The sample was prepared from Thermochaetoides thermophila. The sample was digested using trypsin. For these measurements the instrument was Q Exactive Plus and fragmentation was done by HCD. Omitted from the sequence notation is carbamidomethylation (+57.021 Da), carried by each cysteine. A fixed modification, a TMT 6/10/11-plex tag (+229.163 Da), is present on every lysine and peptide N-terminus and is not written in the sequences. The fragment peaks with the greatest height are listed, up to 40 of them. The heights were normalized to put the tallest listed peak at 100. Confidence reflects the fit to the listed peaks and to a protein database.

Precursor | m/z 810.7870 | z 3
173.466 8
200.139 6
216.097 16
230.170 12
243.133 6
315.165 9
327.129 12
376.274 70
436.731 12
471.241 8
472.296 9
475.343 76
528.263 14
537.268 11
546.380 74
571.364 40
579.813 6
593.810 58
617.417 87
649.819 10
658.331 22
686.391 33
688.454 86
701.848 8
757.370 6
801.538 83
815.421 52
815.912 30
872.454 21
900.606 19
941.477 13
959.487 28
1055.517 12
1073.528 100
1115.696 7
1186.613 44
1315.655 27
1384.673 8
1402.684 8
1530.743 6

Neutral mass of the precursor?
Neutral mass: 2429.339 Da; formula: (m/z − 1.00728) × 3.

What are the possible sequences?
#1 ELVDEGSNIESQVLAAAVK, probability 0.99

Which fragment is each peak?
  376.274 y1
  475.343 y2
  546.380 y3
  617.417 y4
  688.454 y5
  801.538 y6
  900.606 y7
  1115.696 y9
  472.296 b2
  571.364 b3
  686.391 b4
  872.454 b6
  959.487 b7
  1073.528 b8
  1186.613 b9
  1315.655 b10
  1402.684 b11
  1530.743 b12
  941.477 b7-H2O
  1055.517 b8-H2O
  1384.673 b11-H2O
  216.097 internal SQ
  243.133 internal IE
  315.165 internal SNI
  230.170 intact tag

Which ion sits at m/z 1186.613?
Ion b9 is the peak at m/z 1186.613: the first 9 residues (ELVDEGSNI), charge 1+.

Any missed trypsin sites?
No missed sites.

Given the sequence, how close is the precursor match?
The mass error is -1.1 ppm, as the calculated m/z is 810.7879.

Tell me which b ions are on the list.
b2, b3, b4, b6, b7, b8, b9, b10, b11 and b12.